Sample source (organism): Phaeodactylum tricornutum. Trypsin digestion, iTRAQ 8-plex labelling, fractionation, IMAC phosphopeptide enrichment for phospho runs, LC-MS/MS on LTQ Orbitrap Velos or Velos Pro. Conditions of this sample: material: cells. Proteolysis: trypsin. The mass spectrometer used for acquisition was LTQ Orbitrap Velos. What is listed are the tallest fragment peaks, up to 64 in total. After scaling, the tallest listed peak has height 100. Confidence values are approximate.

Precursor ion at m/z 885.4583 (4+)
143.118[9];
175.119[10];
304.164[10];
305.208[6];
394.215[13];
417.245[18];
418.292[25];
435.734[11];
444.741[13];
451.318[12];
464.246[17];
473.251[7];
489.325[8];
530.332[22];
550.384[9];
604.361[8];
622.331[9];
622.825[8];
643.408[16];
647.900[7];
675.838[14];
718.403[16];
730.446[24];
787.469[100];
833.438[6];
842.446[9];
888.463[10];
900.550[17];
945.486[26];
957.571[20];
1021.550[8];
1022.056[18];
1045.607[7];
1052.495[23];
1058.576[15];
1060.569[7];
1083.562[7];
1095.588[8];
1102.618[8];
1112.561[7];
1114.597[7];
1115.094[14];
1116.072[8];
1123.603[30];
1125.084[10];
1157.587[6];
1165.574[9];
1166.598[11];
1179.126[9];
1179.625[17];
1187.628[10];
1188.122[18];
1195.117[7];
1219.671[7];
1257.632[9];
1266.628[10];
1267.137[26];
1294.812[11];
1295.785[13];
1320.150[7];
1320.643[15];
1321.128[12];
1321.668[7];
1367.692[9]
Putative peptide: no peptide assigned
Observed mass: 3537.804 Da